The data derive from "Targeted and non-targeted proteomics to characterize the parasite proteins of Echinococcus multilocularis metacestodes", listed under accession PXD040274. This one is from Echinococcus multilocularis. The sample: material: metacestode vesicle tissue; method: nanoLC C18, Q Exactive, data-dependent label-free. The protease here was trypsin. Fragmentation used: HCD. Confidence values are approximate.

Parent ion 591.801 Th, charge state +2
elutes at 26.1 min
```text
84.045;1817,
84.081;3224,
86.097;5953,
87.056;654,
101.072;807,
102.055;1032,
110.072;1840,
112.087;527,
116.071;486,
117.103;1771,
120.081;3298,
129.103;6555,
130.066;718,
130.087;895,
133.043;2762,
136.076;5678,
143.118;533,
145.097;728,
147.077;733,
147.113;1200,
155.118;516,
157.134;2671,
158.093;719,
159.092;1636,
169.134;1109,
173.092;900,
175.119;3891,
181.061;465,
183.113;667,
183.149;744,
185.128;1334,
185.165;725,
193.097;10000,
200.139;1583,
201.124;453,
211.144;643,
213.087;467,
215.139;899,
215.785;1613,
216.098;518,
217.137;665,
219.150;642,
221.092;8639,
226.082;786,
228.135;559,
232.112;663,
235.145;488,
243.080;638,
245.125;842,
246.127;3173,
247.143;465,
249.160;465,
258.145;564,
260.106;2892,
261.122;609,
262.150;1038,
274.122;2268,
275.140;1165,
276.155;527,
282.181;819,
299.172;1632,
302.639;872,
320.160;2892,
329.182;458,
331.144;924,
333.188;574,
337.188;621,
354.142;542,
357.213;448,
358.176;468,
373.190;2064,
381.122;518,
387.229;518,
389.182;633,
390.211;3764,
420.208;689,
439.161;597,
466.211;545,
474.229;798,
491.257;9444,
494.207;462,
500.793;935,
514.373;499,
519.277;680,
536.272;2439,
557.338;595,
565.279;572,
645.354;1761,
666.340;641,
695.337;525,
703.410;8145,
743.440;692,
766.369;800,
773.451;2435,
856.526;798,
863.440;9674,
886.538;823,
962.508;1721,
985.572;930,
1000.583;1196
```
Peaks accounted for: 175.119 [y1 +R]; 262.150 [y2 +S]; 333.188 [y3 +A]; 390.211 [y4 +G]; 491.257 [y5 +T]; 703.410 [y7 +LV]; 863.440 [y8 +C(+57.02)]; 962.508 [y9 +V]; 221.092 [b2 +GY]; 320.160 [b3 +V]; 158.093 [y1-NH3]; 245.125 [y2-NH3]; 474.229 [y5-NH3]; 193.097 [a2]; 183.113 [int(VT-H2O)]; 201.124 [int(VT)]; 216.098 [int(GAS)]; 232.112 [int(VC(+57.02)-CO)]; 246.127 [int(C(+57.02)L-CO)]; 258.145 [int(VTG)]; 260.106 [int(VC(+57.02))]; 274.122 [int(C(+57.02)L)]; 329.182 [int(VTGA)]; 373.190 [int(VC(+57.02)L)]; 86.097 [imm(L/I)]; 112.087 [imm(R-NH3)]; 133.043 [imm(C(cam))]; 136.076 [imm(Y)]
Best match: GYVC(+57.02)LVTGASR [confident]
Modified residues: carbamidomethylation on C4 | Chemical formula: C50H83N15O16S | Theoretical neutral mass: 1181.5863 Da | Intensity explained: 55% | Backbone bonds with an ion: 8 of 10 | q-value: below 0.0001 | Species: Echinococcus multilocularis | Observed mass: 1181.587 Da | Order not shown by the fragments: G1-Y2, L5-V6